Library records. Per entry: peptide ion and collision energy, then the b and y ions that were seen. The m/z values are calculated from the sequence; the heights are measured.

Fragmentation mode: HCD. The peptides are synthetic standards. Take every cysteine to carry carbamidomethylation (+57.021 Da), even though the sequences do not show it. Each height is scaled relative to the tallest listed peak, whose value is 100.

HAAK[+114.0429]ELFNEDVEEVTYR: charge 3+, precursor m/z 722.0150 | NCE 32
175.119 | 11.0 "y1+",
209.103 | 27.0 "b2+",
280.140 | 7.0 "b3+",
326.164 | 2.0 "b5++",
338.182 | 9.0 "y2+",
382.706 | 5.0 "b6++",
439.230 | 26.0 "y3+",
456.240 | 5.0 "b7++",
513.262 | 5.0 "b8++",
522.278 | 9.0 "b4+",
538.298 | 33.0 "y4+",
577.783 | 6.0 "b9++",
635.297 | 12.0 "b10++",
651.321 | 22.0 "b5+",
667.341 | 53.0 "y5+",
684.831 | 1.0 "b11++",
749.352 | 1.0 "b12++",
764.405 | 25.0 "b6+",
796.384 | 100.0 "y6+",
895.452 | 48.0 "y7+",
911.473 | 20.0 "b7+",
1010.479 | 54.0 "y8+",
1025.516 | 5.0 "b8+",
1139.521 | 29.0 "y9+",
1154.559 | 2.0 "b9+",
1253.564 | 26.0 "y10+",
1269.586 | 5.0 "b10+",
1400.633 | 8.0 "y11+",
1513.717 | 2.0 "y12+",
1642.760 | 1.0 "y13+"

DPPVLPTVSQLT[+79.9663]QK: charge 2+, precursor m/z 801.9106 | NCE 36
147.113 | 20.0 "y1+",
213.087 | 61.0 "b2+",
275.171 | 6.0 "y2+",
310.140 | 100.0 "b3+",
409.208 | 75.0 "b4+",
522.292 | 49.0 "b5+",
541.268 | 7.0 "y9++",
1081.529 | 28.0 "y9+",
1194.613 | 7.0 "y10+"

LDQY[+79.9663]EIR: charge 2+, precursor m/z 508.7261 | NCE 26
175.119 | 20.0 "y1+",
229.118 | 35.0 "b2+",
288.203 | 22.0 "y2+",
357.177 | 9.0 "b3+",
394.671 | 44.0 "y5++",
417.246 | 14.0 "y3+",
452.184 | 40.0 "y6++",
600.207 | 4.0 "b4+",
660.275 | 57.0 "y4+",
729.249 | 6.0 "b5+",
788.334 | 59.0 "y5+",
903.361 | 100.0 "y6+"

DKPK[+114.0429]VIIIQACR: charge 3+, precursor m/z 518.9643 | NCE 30
175.119 | 12.0 "y1+",
244.129 | 9.0 "b2+",
267.626 | 2.0 "y4++",
292.164 | 3.0 "b4++",
324.168 | 11.0 "y5++",
335.150 | 7.0 "y2+",
341.698 | 3.0 "b5++",
380.710 | 1.0 "y6++",
398.240 | 9.0 "b6++",
406.187 | 42.0 "y3+",
437.252 | 1.0 "y7++",
454.782 | 8.0 "b7++",
511.324 | 2.0 "b8++",
534.245 | 100.0 "y4+",
583.320 | 5.0 "b4+",
647.329 | 89.0 "y5+",
656.382 | 22.0 "y10++",
682.388 | 23.0 "b5+",
760.413 | 45.0 "y6+",
795.472 | 45.0 "b6+",
873.497 | 9.0 "y7+",
908.556 | 32.0 "b7+",
972.566 | 3.0 "y8+",
1021.640 | 3.0 "b8+"

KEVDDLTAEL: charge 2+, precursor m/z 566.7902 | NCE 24
132.102 | 45.0 "y1+",
261.145 | 19.0 "y2+",
332.182 | 8.0 "y3+",
357.213 | 5.0 "b3+",
401.203 | 7.0 "b7++",
433.229 | 5.0 "y4+",
436.722 | 6.0 "b8++",
472.240 | 3.0 "b4+",
501.243 | 16.0 "b9++",
587.267 | 5.0 "b5+",
700.351 | 22.0 "b6+",
801.399 | 51.0 "b7+",
872.436 | 100.0 "b8+",
1001.479 | 90.0 "b9+"

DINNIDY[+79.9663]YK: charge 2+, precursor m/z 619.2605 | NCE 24
147.113 | 4.0 "y1+",
229.118 | 33.0 "b2+",
310.176 | 11.0 "y2+",
343.161 | 13.0 "b3+",
448.184 | 1.0 "y6++",
457.204 | 25.0 "b4+",
505.205 | 28.0 "y7++",
561.747 | 3.0 "y8++",
570.288 | 16.0 "b5+",
668.233 | 100.0 "y4+",
781.317 | 42.0 "y5+",
895.360 | 41.0 "y6+",
928.345 | 2.0 "b7+",
1009.403 | 96.0 "y7+",
1091.408 | 1.0 "b8+"

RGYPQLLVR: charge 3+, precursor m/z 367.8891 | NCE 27
175.119 | 22.0 "y1+",
194.139 | 2.0 "y3++",
214.130 | 5.0 "b2+",
237.627 | 8.0 "b4++",
274.187 | 22.0 "y2+",
301.656 | 3.0 "b5++",
363.237 | 2.0 "y6++",
377.193 | 100.0 "b3+",
387.271 | 57.0 "y3+",
474.246 | 5.0 "b4+",
500.355 | 55.0 "y4+",
602.305 | 32.0 "b5+",
628.414 | 6.0 "y5+",
715.389 | 5.0 "b6+"

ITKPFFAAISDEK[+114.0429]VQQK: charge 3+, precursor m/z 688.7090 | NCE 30
147.113 | 22.0 "y1+",
215.139 | 16.0 "b2+",
275.171 | 15.0 "y2+",
343.234 | 4.0 "b3+",
367.715 | 3.0 "b6++",
372.722 | 4.0 "y5++",
403.230 | 37.0 "y3+",
438.753 | 14.0 "b8++",
494.757 | 6.0 "y7++",
502.298 | 34.0 "y4+",
538.273 | 19.0 "y8++",
594.815 | 7.0 "y9++",
734.424 | 9.0 "b6+",
739.386 | 11.0 "y12++",
744.436 | 27.0 "y5+",
781.914 | 4.0 "b13++",
805.461 | 21.0 "b7+",
812.920 | 4.0 "y13++",
861.446 | 34.0 "y14++",
873.479 | 23.0 "y6+",
876.498 | 56.0 "b8+",
925.494 | 16.0 "y15++",
959.507 | 4.0 "b16++",
976.018 | 9.0 "y16++",
988.506 | 33.0 "y7+",
1075.538 | 100.0 "y8+",
1188.622 | 22.0 "y9+",
1191.641 | 5.0 "b11+",
1259.659 | 11.0 "y10+",
1320.683 | 4.0 "b12+",
1330.696 | 8.0 "y11+"